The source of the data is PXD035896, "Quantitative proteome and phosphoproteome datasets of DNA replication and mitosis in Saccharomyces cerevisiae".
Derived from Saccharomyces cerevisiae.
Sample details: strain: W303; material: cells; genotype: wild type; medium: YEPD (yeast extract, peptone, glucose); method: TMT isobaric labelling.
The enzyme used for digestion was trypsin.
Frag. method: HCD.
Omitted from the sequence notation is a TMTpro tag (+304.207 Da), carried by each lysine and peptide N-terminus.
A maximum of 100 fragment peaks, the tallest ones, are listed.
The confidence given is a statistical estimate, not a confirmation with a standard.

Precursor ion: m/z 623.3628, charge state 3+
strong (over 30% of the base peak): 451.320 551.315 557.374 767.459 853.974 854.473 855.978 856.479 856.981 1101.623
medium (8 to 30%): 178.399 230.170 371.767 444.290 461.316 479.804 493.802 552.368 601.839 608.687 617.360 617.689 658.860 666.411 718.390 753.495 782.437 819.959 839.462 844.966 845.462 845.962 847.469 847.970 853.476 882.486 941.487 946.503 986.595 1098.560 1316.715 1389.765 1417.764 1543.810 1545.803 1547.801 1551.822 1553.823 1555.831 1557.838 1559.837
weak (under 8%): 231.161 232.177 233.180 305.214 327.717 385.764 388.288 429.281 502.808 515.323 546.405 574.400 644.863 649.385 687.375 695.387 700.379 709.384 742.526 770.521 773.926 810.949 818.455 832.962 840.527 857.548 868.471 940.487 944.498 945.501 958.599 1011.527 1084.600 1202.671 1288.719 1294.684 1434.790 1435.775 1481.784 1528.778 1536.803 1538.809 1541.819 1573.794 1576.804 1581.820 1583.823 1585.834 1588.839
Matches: {"RLPVSEDTNTK": 0.99}
Mods: only the fixed ones | Error: +0.3 ppm | Matched intensity: 38% | Cleavages seen: 9 of 10 | Organism: Saccharomyces cerevisiae
Assigned peaks: b7^2 at 551.315, b7 at 1101.623, y4 at 767.459, y1 at 451.320, b2-NH3 at 557.374, y2 at 552.368, parent-NH3^3 at 617.689, b9^2 at 658.860, parent-H2O^3 at 617.360, b9 at 1316.715, y3 at 666.411, b4-NH3 at 753.495, b6^2 at 493.802, y5 at 882.486, b8^2 at 601.839, y7 at 1098.560, b6 at 986.595, b1 at 461.316, y10-H2O at 1389.765, b10 at 1417.764, b7-NH3 at 1084.600, a9 at 1288.719, whole tag at 305.214, b10^2 at 709.384, b1^2 at 231.161, y9 at 1294.684, a4 at 742.526, b8 at 1202.671, b3-NH3^2 at 327.717, b4 at 770.521, y3-NH3 at 649.385, b2 at 574.400, y10-H2O^2 at 695.387, b5 at 857.548, b4^2 at 385.764, b5-NH3 at 840.527, a6 at 958.599, a2 at 546.405, b5^2 at 429.281, b10-H2O^2 at 700.379, y6 at 1011.527